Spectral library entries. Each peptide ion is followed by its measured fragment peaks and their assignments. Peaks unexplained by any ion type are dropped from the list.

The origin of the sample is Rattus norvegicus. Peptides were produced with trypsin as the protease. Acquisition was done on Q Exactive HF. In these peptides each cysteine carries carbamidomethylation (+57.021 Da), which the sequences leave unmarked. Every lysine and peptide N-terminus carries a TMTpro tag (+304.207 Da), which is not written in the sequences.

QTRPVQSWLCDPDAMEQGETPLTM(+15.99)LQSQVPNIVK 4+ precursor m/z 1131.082
212.103 9 int(PN)
325.188 7 int(PVQ)
451.320 24 y(1)
459.228 3 int(PLTM(+15.99))
550.389 22 y(2)
663.473 7 y(3)
700.368 4 int(PLTM(+15.99)LQ)
700.903 4 b(9) 2+
777.516 4 y(4)
857.543 3 y(5)-NH3
874.569 100 y(5)
973.638 9 y(6)
1188.729 4 y(8)
1287.714 7 b(8)
1400.799 4 b(9)
1560.829 9 b(10)
1675.856 60 b(11)
1887.936 22 b(13)
1958.973 21 b(14)
2090.013 14 b(15)
2219.055 21 b(16)
2347.114 18 b(17)
2404.133 10 b(18)
2505.186 3 a(19)
2515.164 3 b(19)-H2O
2533.179 29 b(19)
2606.227 5 a(20)
2616.213 15 b(20)-H2O
2634.228 44 b(20)
2844.365 10 b(22)
2927.398 5 b(23)-H2O
2945.409 6 b(23)
3074.437 4 b(24)-H2O
3092.444 3 b(24)
Match probability: 99%

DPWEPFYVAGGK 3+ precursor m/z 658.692
120.081 21 immonium F
136.076 41 immonium Y
159.092 7 immonium W
217.134 18 int(PF-CO)
245.129 17 int(PF)
305.215 9 whole tag
408.192 10 int(PFY)
420.241 24 b(1)
451.320 21 y(1)
508.342 12 y(2)
517.295 5 b(2)
565.363 39 y(3)
636.400 37 y(4)
675.379 10 a(3)
703.372 21 b(3)
735.469 12 y(5)
804.421 7 a(4)
832.416 100 b(4)
929.470 6 b(5)
1076.538 18 b(6)
Match probability: 99%

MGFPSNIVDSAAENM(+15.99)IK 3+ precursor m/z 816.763
120.081 11 immonium F
262.086 5 int(NM(+15.99))
281.125 11 int(PSN-H2O)
299.135 9 int(PSN)
305.215 7 whole tag
436.255 8 b(1)
451.320 67 y(1)
493.277 10 b(2)
564.405 34 y(2)
612.350 12 a(3)
626.315 5 int(PSNIVD)
640.346 100 b(3)
647.443 10 y(3)-CH4SO
711.439 11 y(3)
737.398 5 b(4)
761.485 14 y(4)-CH4SO
806.419 13 b(5)-H2O
824.431 12 b(5)
825.485 16 y(4)
890.529 10 y(5)-CH4SO
920.462 21 b(6)-H2O
938.473 91 b(6)
954.527 10 y(5)
961.565 11 y(6)-CH4SO
1025.564 12 y(6)
1051.558 69 b(7)
1150.627 17 b(8)
1265.653 10 b(9)
1352.685 7 b(10)
1405.712 5 b(11)-H2O
Match probability: 99%